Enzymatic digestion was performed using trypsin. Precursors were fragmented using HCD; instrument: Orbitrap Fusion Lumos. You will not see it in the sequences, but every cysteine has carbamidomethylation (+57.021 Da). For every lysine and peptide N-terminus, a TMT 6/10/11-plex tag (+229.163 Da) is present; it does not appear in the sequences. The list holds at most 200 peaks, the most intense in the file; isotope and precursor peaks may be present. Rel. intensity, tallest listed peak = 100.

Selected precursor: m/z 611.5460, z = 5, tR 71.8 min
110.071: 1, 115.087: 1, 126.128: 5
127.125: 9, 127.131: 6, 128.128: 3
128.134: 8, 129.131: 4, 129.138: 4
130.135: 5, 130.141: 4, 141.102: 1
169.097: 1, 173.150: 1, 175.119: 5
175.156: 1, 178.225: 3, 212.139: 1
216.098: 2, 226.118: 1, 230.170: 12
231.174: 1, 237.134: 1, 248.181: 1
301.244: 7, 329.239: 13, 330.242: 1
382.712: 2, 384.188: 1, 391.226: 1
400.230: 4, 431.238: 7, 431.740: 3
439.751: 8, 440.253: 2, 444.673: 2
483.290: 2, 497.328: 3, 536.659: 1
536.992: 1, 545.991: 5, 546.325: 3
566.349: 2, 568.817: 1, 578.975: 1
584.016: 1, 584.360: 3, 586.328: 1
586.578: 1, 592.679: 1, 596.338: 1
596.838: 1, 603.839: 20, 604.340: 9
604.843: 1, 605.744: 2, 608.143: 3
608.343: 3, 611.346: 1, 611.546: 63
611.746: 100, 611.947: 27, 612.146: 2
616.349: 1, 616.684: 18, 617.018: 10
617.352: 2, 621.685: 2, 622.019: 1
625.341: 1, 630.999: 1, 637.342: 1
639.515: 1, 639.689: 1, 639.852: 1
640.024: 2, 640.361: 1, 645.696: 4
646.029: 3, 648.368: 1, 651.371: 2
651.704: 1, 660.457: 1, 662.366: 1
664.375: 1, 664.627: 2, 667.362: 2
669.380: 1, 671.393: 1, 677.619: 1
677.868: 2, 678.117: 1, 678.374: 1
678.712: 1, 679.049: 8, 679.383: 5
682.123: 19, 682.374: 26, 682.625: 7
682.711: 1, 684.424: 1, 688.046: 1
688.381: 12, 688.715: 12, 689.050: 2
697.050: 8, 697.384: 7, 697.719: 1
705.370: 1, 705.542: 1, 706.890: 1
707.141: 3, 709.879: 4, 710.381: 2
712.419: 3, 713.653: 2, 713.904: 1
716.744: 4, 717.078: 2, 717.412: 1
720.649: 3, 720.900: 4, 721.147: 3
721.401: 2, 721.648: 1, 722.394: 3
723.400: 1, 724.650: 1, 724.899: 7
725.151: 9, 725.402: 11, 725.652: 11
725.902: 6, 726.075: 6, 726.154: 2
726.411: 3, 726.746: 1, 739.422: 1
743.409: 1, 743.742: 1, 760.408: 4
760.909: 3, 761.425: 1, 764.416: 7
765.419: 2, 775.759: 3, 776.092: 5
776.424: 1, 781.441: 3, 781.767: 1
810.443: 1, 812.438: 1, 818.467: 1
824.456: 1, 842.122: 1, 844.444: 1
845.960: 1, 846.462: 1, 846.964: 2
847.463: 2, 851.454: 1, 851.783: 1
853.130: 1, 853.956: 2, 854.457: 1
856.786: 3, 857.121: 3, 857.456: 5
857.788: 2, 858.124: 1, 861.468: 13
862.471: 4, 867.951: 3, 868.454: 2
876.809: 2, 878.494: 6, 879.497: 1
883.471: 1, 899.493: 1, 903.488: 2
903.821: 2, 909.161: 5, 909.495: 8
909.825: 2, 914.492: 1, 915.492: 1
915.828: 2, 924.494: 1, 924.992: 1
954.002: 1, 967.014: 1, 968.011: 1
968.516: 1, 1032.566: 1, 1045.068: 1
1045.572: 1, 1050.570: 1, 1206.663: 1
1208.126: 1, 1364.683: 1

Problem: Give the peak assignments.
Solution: reporter = 126.13, reporter = 127.13, reporter = 127.13, reporter = 128.13, reporter = 128.13, reporter = 129.13, reporter = 129.14, reporter = 130.14, reporter = 130.14, int PA-CO = 141.10, int PA = 169.10, y1 = 175.12, int SQ = 216.10, int QP = 226.12, whole tag = 230.17, whole tag 13C = 231.17, a1 = 301.24, b1 = 329.24, b1 13C = 330.24, y6-NH3++ = 382.71, int PASQ = 384.19, y6++ = 391.23, y3 = 400.23, y7-NH3++ = 431.24, y7-NH3++ 13C = 431.74, y7++ = 439.75, y7++ 13C = 440.25, b7++ = 483.29, b3 = 497.33, b11+++ = 545.99, b11+++ 13C = 546.33, b4-H2O = 566.35, b4 = 584.36, y13+++ = 592.68, b9++ = 596.34, b9++ 13C = 596.84, y10++ = 603.84, y10++ 13C = 604.34, y10++ 13C2 = 604.84, precursor-NH3^5 = 608.14, precursor-NH3^5 13C = 608.34, precursor^5 = 611.55, precursor^5 13C = 611.75, precursor^5 13C2 = 611.95, precursor^5 13C3 = 612.15, b13+++ = 616.68, b13+++ 13C = 617.02, b13+++ 13C2 = 617.35, y14+++ = 621.69, y14+++ 13C = 622.02, int PASQPR = 637.34, b14+++ = 645.70, b14+++ 13C = 646.03, y5-NH3 = 667.36, int PESK = 671.39, a5 = 684.42, b15+++ = 688.38, b15+++ 13C = 688.72, b15+++ 13C2 = 689.05, y16+++ = 697.05, y16+++ 13C = 697.38, y16+++ 13C2 = 697.72, y12++ = 709.88, y12++ 13C = 710.38, b5 = 712.42, b16+++ = 726.08, b16+++ 13C = 726.41, b16+++ 13C2 = 726.75, y6-NH3 = 764.42, y6-NH3 13C = 765.42, y6 = 781.44, y20+++ = 853.13, y7-NH3 = 861.47, y7-NH3 13C = 862.47, y21+++ = 876.81, y7 = 878.49, y7 13C = 879.50, int PESKPD = 883.47, y22+++ = 909.16, y22+++ 13C = 909.50, y22+++ 13C2 = 909.83, y16++ = 1045.07, y16++ 13C = 1045.57, y10 = 1206.66

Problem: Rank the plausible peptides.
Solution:
  VPASQPRPESKPDSQIPPQRPQR | 0.99

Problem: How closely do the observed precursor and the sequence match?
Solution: The error is 0.0 ppm relative to the theoretical m/z of 611.5460.

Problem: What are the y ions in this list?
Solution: y1, y3, y6, y7, y10, y12, y13, y14, y16, y20, y21 and y22.